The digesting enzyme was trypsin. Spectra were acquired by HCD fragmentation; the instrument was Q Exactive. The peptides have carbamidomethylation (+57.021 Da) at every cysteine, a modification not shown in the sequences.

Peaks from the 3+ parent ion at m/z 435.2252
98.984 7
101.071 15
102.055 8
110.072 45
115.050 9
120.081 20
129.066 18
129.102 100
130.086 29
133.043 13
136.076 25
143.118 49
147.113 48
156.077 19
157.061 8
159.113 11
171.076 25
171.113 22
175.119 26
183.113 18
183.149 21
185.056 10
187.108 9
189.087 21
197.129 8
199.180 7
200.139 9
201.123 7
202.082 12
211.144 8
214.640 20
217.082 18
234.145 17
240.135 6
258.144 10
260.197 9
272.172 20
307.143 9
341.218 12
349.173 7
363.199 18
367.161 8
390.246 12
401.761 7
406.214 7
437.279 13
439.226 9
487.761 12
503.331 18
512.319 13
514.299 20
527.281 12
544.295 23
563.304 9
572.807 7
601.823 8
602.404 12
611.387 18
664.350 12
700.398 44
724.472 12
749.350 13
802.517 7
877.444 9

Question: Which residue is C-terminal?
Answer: Lysine, K.

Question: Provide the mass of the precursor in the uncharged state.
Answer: The m/z less the proton mass (1.00728), all multiplied by 3, is 1302.654 Da.

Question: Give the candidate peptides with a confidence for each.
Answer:
- TDPLKVEDVCK: secure, 99%

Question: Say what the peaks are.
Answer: {"E immonium": 102.055, "y1-H2O": 129.102, "y1-NH3": 130.086, "C(cam) immonium": 133.043, "y1": 147.113, "a2": 189.087, "b2": 217.082, "y2": 307.143, "y9+++": 363.199, "y3": 406.214, "y7++": 439.226, "y9++": 544.295, "y6": 749.350, "y7": 877.444}